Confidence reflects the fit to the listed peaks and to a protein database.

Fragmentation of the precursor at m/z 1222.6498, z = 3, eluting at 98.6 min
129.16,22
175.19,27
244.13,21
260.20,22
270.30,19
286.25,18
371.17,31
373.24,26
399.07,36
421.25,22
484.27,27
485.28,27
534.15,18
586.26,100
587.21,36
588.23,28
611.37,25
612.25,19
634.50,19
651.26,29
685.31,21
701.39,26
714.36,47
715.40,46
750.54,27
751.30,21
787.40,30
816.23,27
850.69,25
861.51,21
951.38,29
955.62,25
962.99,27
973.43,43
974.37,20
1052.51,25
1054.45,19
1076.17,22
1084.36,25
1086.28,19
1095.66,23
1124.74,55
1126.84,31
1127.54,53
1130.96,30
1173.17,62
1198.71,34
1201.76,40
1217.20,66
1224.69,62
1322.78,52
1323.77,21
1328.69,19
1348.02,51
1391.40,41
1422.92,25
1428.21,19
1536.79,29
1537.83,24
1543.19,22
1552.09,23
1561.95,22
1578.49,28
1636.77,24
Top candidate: EVGLLKDMSPLSETEMALGKDVTPPPETEVVLIK
Est. probability: 90%
Chemical formula: C162H273N37O54S2; Theoretical neutral mass: 3664.9195 Da; Mass error: +2.2 ppm; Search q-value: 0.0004; Protein match: Microtubule-associated protein 4 (MAP4, P27816); Taxon: Homo sapiens; Measured neutral mass: 3664.928 Da; Order taken from the database: E1-G3, L5-S9, P10-S12, E13-L18, G19-K20, D21-V22, P25-V31, I33-K34
Identified fragments:
ion	m/z
y1-H2O	129.16
y2	260.20
b3 or y5^2	286.25
y3	373.24
b4	399.07
a5	484.27
y11^2	611.37
y16^2	861.51
b9	973.43
b9+i	974.37
b10-H2O or y29^3	1052.51
y10	1124.74
y31^3	1127.54
y22^2	1198.71
y12	1322.78
y12+i	1323.77
y14	1536.79
y14+i	1537.83

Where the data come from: The sample under study is from Homo sapiens. Experimental condition: strain: HEK; material: cell lysate; extract: GFP-Trap immunoprecipitation, on-bead trypsin/LysC digest; time: 2 days after transfection. enzyme=trypsin. The measurements used Orbitrap Fusion as the mass spectrometer and HCD for fragmentation. Low-resolution MS/MS; allow 0.5 m/z on fragment masses.